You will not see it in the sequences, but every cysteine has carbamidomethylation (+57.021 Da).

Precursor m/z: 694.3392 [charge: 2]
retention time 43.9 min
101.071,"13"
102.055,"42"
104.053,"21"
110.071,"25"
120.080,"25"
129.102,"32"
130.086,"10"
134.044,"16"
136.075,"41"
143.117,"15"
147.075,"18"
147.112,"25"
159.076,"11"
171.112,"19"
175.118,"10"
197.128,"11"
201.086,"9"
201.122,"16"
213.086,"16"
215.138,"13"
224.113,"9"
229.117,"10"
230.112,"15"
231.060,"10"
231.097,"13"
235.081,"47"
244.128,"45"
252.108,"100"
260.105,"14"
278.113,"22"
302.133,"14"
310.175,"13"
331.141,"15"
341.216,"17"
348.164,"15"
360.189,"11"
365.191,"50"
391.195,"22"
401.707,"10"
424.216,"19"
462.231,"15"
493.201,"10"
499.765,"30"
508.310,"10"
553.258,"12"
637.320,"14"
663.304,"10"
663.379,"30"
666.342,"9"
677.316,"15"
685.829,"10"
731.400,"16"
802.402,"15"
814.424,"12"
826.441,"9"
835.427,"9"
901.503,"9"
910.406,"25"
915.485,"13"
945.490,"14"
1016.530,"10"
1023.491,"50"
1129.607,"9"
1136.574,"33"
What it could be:
1) NHLIDEIENYK [high]
Elemental formula: C61H94N16O21; Calculated monoisotopic mass: 1386.6779 Da; Precursor error: -10.2 ppm; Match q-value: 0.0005; Residues whose order the peaks leave open: D5-E6
Matched peaks: 102.055 E immonium | 110.071 H immonium | 129.102 y1-18 | 130.086 y1-17 | 136.075 Y immonium | 147.112 y1 | 201.122 int ID-28 | 224.113 a2 | 229.117 int ID | 235.081 b2-17 | 252.108 b2 | 278.113 int NY | 310.175 y2 | 348.164 b3-17 | 365.191 b3 | 424.216 y3 | 553.258 y4 | 637.320 y10(2+) | 666.342 y5 | 685.829 prec-17(2+) | 835.427 b7 | 910.406 y7 | 1023.491 y8 | 1136.574 y9

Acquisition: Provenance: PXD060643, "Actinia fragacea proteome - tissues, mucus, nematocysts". In terms of species, the sample is from Actinia fragacea. Sample details: extract: SDT buffer protein extract, trypsin digest. Proteolysis was carried out with trypsin. Fragmentation was carried out by HCD, with Q Exactive HF as the instrument.